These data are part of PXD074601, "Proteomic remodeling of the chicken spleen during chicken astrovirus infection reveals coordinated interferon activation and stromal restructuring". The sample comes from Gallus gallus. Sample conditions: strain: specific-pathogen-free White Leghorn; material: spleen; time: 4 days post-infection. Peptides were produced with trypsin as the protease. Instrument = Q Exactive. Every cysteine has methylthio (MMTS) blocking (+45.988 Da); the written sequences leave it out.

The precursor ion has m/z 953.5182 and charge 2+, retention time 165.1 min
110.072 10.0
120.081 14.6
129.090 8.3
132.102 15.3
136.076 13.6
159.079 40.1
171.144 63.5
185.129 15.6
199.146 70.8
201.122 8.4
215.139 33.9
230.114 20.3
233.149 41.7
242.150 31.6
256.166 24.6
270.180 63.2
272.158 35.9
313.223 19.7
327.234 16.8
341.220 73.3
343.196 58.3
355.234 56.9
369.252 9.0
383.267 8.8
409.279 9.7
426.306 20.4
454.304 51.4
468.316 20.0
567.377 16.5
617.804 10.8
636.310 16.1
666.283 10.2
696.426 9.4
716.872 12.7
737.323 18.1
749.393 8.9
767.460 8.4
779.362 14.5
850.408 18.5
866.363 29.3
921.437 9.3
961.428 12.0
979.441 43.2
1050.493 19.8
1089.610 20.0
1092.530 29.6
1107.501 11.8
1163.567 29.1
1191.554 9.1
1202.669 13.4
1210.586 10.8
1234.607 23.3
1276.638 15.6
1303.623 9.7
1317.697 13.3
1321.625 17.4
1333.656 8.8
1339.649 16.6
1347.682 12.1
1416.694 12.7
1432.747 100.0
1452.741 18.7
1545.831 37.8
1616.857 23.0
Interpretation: VVAALIEAANHIDDIAGTL
Assignment confidence: almost certain
Alternative assignments: nothing close
Intensity explained: 63% | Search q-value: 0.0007 | Cleavage: one end was not made by the enzyme | Stretches of unproven order: A9-H11
Assigned peaks: y(1) at 132.102; y(2) at 233.149; y(12) at 1210.586; y(13) at 1339.649; y(14) at 1452.741; b(2) at 199.146; b(3) at 270.180; b(4) at 341.220; b(5) at 454.304; b(6) at 567.377; b(7) at 696.426; b(8) at 767.460; b(11) at 1089.610; b(12) at 1202.669; b(13) at 1317.697; b(14) at 1432.747; b(14)++ at 716.872; b(15) at 1545.831; b(16) at 1616.857; y(2)-H2O at 215.139; y(3)-H2O at 272.158; y(4)-H2O at 343.196; y(13)-H2O at 1321.625; a(4) at 313.223; a(5) at 426.306; internal-AL at 185.129; internal-AGT at 230.114; internal-VAA at 242.150; internal-AAL at 256.166; internal-VAAL at 355.234; internal-AALI at 369.252; Imm-H at 110.072